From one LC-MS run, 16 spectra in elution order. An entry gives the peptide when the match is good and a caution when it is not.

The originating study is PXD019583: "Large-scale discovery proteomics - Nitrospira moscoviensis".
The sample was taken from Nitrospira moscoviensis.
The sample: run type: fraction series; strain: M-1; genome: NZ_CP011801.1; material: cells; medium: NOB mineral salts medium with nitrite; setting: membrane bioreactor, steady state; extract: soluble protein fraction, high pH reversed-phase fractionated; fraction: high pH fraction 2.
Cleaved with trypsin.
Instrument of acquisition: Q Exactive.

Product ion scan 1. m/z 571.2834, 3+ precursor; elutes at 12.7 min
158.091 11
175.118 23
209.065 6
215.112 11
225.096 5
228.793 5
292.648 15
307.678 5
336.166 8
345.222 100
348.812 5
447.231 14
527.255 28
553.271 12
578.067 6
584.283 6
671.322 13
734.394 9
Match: ENTERPVTISHGTNR as its M+1 isotope
ID confidence: low
Competing matches: EN(+0.98)TERPVTISHGTNR - very low
The extra dalton could be deamidation or an isotope peak.
Ion assignments, taking the likeliest candidate: 158.091: y1-NH3, 175.118: y1, 215.112: y4-H2O²⁺, 292.648: y5²⁺, 336.166: y6²⁺, 447.231: y4, 584.283: y5, 671.322: y6, 734.394: y13²⁺

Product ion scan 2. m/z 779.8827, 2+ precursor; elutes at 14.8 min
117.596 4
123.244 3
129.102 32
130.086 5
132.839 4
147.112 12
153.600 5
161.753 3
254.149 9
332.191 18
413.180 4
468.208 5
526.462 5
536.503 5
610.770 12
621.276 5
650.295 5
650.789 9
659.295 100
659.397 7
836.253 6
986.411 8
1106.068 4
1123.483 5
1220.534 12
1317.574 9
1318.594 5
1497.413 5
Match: LKPPSGEAASSSN(+0.98)GQK
ID confidence: high
Modified residues: deamidation on N13
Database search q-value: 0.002
Ion assignments: 129.102: y1-H2O, 130.086: y1-NH3, 147.112: y1, 332.191: y3, 468.208: int(PPSGE), 610.770: y13²⁺, 621.276: y6, 650.295: y14-H2O²⁺, 650.789: y14-NH3²⁺, 659.295: y14²⁺, 1123.483: y12, 1220.534: y13, 1317.574: y14

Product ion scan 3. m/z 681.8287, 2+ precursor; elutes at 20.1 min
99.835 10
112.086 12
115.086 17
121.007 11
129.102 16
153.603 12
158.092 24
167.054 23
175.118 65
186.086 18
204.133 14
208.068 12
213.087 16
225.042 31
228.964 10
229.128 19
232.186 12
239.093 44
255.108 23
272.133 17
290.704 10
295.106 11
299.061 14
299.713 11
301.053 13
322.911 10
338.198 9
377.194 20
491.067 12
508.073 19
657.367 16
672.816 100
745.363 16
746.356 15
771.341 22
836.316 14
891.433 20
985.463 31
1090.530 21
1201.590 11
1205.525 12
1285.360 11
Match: RDQAASNLEMAR as its M+1 isotope
ID confidence: low
Ion assignments: 112.086: imm. R-NH3, 158.092: y1-NH3, 175.118: y1, 229.128: y2-NH3, 255.108: b2-NH3, 272.133: b2, 377.194: y3, 672.816: parent-NH3²⁺, 891.433: y8, 985.463: b9, 1090.530: y10

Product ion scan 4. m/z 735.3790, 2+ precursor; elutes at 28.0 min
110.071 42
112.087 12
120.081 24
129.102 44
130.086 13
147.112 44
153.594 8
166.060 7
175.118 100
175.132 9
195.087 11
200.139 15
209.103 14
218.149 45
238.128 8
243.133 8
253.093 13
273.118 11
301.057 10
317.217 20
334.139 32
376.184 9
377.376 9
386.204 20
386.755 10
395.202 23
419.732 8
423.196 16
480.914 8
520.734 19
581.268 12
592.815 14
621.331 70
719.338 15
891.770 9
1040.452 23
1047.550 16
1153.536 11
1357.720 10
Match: VDAHGTVGSTDIVAK
ID confidence: very high
Modified residues: none
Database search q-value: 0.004
Specificity: one end was not made by the enzyme
Ion assignments: 110.071: imm. H, 129.102: y1-H2O, 130.086: y1-NH3, 147.112: y1, 200.139: y2-H2O, 218.149: y2, 317.217: y3, 395.202: a4, 423.196: b4, 520.734: b11²⁺, 581.268: b6, 592.815: y12²⁺, 719.338: b8-H2O, 1040.452: b11, 1153.536: b12

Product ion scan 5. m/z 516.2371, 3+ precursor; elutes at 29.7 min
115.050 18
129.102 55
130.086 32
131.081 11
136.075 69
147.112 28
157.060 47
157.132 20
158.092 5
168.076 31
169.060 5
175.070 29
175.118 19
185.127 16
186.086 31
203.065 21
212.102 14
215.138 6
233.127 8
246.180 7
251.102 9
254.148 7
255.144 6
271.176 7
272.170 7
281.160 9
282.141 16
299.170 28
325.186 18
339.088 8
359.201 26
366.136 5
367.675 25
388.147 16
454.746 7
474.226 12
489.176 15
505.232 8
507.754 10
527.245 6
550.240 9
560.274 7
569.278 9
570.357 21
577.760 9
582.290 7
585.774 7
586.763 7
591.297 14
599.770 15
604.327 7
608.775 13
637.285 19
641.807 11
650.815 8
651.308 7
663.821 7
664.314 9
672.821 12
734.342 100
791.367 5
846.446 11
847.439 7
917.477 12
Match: SDYGTDTAKPNLVK + a calcium ion in place of two protons (+37.947 Da) (site open)
ID confidence: low
Ion assignments: 129.102: y1-H2O, 130.086: y1-NH3, 136.075: imm. Y, 147.112: y1, 175.070: a2, 203.065: b2, 246.180: y2, 325.186: int(PNL), 489.176: b9²⁺, 570.357: y5, 582.290: y11-H2O²⁺, 591.297: y11²⁺, 663.821: y12-H2O²⁺, 664.314: y12-NH3²⁺, 672.821: y12²⁺

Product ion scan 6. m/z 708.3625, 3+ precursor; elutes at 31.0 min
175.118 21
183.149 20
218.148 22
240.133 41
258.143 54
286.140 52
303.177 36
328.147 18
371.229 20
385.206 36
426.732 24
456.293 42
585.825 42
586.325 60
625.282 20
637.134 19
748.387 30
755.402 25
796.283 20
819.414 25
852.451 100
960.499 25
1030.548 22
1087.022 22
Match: EKIDAAPSNTKDPPSDLPAR as its M+1 isotope
ID confidence: high
Modified residues: none
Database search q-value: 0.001
Ion assignments: 175.118: y1, 240.133: b2-H2O, 258.143: b2, 371.229: b3, 426.732: y8²⁺, 456.293: y4, 755.402: y7, 852.451: y8

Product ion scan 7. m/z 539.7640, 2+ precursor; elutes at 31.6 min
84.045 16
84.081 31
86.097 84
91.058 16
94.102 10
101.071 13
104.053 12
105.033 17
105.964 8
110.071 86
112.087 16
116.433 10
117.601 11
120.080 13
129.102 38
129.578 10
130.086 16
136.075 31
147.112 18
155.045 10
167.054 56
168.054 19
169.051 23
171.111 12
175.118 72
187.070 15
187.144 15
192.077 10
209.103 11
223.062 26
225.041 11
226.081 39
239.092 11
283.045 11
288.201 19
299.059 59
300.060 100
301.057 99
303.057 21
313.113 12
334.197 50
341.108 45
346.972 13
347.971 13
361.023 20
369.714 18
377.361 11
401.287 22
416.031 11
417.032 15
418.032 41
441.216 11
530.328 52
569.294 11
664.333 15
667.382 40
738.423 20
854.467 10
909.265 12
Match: GN(-17.03)ADAHEILR
ID confidence: moderate
Ion assignments: 84.045: imm. E-H2O, 86.097: imm. L/I, 110.071: imm. H, 112.087: imm. R-NH3, 155.045: b2, 175.118: y1, 226.081: b3, 288.201: y2, 313.113: a4, 334.197: y5²⁺, 341.108: b4, 369.714: y6²⁺, 401.287: y3, 530.328: y4, 667.382: y5, 738.423: y6

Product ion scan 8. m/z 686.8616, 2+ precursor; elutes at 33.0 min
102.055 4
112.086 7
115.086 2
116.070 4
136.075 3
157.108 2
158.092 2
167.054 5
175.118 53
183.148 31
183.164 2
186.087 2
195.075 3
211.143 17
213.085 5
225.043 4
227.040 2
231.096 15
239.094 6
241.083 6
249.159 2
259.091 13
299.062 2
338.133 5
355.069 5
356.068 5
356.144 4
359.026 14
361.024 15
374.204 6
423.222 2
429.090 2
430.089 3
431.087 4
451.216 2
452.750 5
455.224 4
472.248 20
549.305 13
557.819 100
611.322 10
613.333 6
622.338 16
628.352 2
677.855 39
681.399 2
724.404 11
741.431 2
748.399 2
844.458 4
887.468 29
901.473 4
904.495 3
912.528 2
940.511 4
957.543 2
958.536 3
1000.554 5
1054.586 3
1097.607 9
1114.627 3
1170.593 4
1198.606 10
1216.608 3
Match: EEPIYIRPAER
ID confidence: very high
Modified residues: none
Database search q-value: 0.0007
Specificity: one end was not made by the enzyme
Ion assignments: 102.055: a1, 112.086: imm. R-NH3, 136.075: imm. Y, 157.108: y1-H2O, 158.092: y1-NH3, 175.118: y1, 183.148: int(PI-CO), 211.143: int(PI), 231.096: a2, 241.083: b2-H2O, 259.091: b2, 338.133: b3-H2O, 356.144: b3, 374.204: int(PIY), 451.216: b4-H2O, 452.750: y7²⁺, 455.224: y4-NH3, 472.248: y4, 549.305: y9-NH3²⁺, 557.819: y9²⁺, 611.322: y5-NH3, 613.333: y10-H2O²⁺, 622.338: y10²⁺, 628.352: y5, 677.855: parent-H2O²⁺, 724.404: y6-NH3, 741.431: y6, 887.468: y7-NH3, 901.473: b7, 904.495: y7, 1000.554: y8-NH3, 1097.607: y9-NH3, 1114.627: y9, 1198.606: b10

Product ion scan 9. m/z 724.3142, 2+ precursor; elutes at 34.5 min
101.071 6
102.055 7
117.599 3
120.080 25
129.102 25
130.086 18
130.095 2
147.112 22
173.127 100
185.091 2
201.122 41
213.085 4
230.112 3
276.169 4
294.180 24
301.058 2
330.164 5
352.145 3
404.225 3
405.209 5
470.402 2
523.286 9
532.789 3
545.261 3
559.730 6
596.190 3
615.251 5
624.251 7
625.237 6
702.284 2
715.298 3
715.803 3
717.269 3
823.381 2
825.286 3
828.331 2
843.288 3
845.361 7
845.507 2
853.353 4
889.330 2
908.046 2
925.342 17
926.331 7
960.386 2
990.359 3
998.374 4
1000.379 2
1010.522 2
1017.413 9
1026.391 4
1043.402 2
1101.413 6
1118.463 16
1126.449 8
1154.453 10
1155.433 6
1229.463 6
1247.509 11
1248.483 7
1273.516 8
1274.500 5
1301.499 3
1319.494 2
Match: SLETGDANDTQFK, carrying a sodium ion in place of a proton (+21.982 Da) at an undetermined site
ID confidence: high
Ion assignments: 101.071: imm. Q, 102.055: imm. E, 120.080: imm. F, 129.102: y1-H2O, 130.086: y1-NH3, 147.112: y1, 173.127: a2, 201.122: b2, 230.112: int(TQ), 276.169: y2-H2O, 294.180: y2, 330.164: b3, 404.225: y3-H2O, 405.209: y3-NH3, 523.286: y4, 559.730: y10²⁺, 615.251: y11-H2O²⁺, 624.251: y11²⁺, 625.237: b6, 715.298: parent-H2O²⁺, 715.803: parent-NH3²⁺, 823.381: y7, 925.342: b9, 960.386: y8, 1000.379: y9-NH3, 1017.413: y9, 1026.391: b10, 1118.463: y10, 1126.449: a11, 1154.453: b11, 1247.509: y11, 1273.516: a12, 1301.499: b12

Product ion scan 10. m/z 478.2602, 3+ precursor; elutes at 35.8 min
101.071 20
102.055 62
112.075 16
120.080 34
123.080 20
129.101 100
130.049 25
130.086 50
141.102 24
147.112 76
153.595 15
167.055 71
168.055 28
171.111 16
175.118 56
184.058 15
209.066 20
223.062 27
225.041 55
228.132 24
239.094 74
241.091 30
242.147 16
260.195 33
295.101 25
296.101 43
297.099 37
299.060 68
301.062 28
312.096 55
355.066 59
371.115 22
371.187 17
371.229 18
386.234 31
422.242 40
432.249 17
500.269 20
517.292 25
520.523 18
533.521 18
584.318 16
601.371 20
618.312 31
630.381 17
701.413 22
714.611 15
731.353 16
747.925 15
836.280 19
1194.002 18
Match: KTGVSEEALQEIK as its M+1 isotope
ID confidence: very high
Modified residues: none
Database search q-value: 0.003
Ion assignments: 101.071: imm. Q, 102.055: imm. E, 129.101: y1-H2O, 130.086: y1-NH3, 147.112: y1, 228.132: b5-H2O²⁺, 260.195: y2, 371.229: y3-H2O, 386.234: b4, 500.269: y4-NH3, 517.292: y4, 630.381: y5, 701.413: y6, 731.353: b7

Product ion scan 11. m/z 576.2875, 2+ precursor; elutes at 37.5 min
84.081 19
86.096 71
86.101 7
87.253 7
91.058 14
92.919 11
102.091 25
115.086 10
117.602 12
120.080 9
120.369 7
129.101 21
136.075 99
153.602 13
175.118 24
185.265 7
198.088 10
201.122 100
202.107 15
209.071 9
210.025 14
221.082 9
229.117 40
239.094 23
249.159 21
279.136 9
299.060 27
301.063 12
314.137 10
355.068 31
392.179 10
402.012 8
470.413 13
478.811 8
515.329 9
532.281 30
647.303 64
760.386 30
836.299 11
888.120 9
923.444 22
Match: DIYIN(+0.98)QTGAR
ID confidence: very high
Modified residues: deamidation on N5
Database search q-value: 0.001
Ion assignments: 86.096: imm. L/I, 136.075: imm. Y, 175.118: y1, 201.122: a2, 229.117: b2, 392.179: b3, 532.281: y5, 647.303: y6, 760.386: y7, 923.444: y8

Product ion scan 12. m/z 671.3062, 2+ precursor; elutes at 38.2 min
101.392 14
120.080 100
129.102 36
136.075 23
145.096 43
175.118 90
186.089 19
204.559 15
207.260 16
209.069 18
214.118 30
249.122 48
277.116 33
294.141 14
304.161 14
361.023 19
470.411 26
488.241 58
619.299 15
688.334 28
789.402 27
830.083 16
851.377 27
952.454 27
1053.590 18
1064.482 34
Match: FEGGVYAEPTDR as its M+1 isotope
ID confidence: moderate
Ion assignments: 120.080: imm. F, 136.075: imm. Y, 175.118: y1, 214.118: int(GGV), 249.122: a2, 277.116: b2, 488.241: y4, 688.334: y6, 851.377: y7, 1064.482: y10

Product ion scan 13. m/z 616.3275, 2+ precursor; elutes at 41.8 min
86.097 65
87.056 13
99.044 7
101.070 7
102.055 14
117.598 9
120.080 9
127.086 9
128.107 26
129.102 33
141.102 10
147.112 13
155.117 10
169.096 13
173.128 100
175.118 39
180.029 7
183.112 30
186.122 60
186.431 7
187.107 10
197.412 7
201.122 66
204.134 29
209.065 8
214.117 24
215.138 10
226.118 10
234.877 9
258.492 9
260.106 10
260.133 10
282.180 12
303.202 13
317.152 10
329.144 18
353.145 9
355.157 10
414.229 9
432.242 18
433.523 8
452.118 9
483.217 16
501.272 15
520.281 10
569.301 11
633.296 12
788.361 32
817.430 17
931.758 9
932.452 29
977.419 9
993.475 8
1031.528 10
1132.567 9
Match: VTVN(+0.98)GQTVEVGK
ID confidence: very high
Modified residues: deamidation on N4
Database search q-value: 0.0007
Ion assignments: 101.070: imm. Q, 102.055: imm. E, 129.102: y1-H2O, 147.112: y1, 173.128: a2, 183.112: b2-H2O, 186.122: y2-H2O, 187.107: y2-NH3, 201.122: b2, 204.134: y2, 282.180: b3-H2O, 303.202: y3, 414.229: y4-H2O, 432.242: y4, 817.430: y8, 932.452: y9, 1031.528: y10, 1132.567: y11

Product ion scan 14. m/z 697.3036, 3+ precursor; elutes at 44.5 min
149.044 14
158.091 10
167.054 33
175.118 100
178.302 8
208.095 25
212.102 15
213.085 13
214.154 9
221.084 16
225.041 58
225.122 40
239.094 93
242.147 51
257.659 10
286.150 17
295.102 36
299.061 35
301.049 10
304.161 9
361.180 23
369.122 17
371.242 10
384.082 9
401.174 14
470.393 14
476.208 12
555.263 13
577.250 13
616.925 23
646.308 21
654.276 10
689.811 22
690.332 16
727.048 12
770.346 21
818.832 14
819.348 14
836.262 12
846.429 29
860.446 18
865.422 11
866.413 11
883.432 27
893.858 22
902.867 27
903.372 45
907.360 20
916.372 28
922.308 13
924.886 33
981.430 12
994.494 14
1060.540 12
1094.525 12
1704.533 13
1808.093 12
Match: IQPDEEATGLDLSQHNER and a calcium ion in place of two protons (+37.947 Da), position not fixed by the fragments
ID confidence: high
Ion assignments: 158.091: y1-NH3, 175.118: y1, 214.154: a2, 225.122: b2-NH3, 242.147: b2, 286.150: y2-H2O, 304.161: y2, 401.174: y3-NH3, 555.263: y4, 616.925: y16³⁺, 654.276: y11²⁺, 689.811: y12²⁺, 770.346: y6, 818.832: y14²⁺, 865.422: y7-H2O, 866.413: y7-NH3, 883.432: y7, 893.858: b16²⁺, 916.372: y16-NH3²⁺, 924.886: y16²⁺

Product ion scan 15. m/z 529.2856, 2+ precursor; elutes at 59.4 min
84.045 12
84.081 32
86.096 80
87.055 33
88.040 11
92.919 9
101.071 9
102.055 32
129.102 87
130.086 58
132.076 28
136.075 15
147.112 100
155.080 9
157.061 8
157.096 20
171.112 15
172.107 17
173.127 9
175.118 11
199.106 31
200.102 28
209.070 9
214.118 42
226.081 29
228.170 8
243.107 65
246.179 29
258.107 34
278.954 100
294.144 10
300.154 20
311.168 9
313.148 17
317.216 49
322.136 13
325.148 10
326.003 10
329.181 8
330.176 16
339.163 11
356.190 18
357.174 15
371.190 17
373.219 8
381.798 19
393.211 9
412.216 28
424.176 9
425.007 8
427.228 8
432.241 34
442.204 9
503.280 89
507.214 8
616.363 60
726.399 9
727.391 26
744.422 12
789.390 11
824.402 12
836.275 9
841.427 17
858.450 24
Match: (+43.01)-GVNQLADAVK
ID confidence: high
Modified residues: carbamylation on the N-terminus
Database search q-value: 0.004
Ion assignments: 84.045: imm. Q-NH3, 84.081: imm. K-NH3, 86.096: imm. L/I, 87.055: imm. N, 88.040: imm. D, 101.071: imm. Q, 129.102: y1-H2O, 130.086: y1-NH3, 147.112: y1, 172.107: a2, 200.102: b2, 228.170: y2-H2O, 246.179: y2, 258.107: int(ADA), 300.154: int(LAD), 317.216: y3, 356.190: int(NQL), 357.174: int(ADAV), 371.190: int(LADA), 427.228: int(NQLA), 432.241: y4, 442.204: b4, 503.280: y5, 616.363: y6, 727.391: y7-NH3, 744.422: y7

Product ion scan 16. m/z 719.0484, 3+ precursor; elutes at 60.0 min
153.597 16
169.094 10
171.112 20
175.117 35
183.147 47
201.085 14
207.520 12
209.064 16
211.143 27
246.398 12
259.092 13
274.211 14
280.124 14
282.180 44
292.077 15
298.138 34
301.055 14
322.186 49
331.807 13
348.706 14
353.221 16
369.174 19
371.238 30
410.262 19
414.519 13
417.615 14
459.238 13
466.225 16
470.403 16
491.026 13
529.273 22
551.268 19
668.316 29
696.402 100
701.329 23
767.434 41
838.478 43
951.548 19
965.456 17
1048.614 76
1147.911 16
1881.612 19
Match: VAAEEPAPAEAAPLAAPVEPVR
ID confidence: high
Modified residues: none
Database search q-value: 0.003
Specificity: one end was not made by the enzyme
Ion assignments: 169.094: int(PA), 171.112: b2, 175.117: y1, 183.147: int(PL-CO), 201.085: int(AE), 211.143: int(PL), 259.092: int(EE), 282.180: int(APL), 298.138: int(EPA), 348.706: y6²⁺, 369.174: int(APAE), 371.238: y3, 466.225: int(PAPAE), 668.316: b7, 696.402: y6, 767.434: y7, 838.478: y8, 951.548: y9, 965.456: b10, 1048.614: y10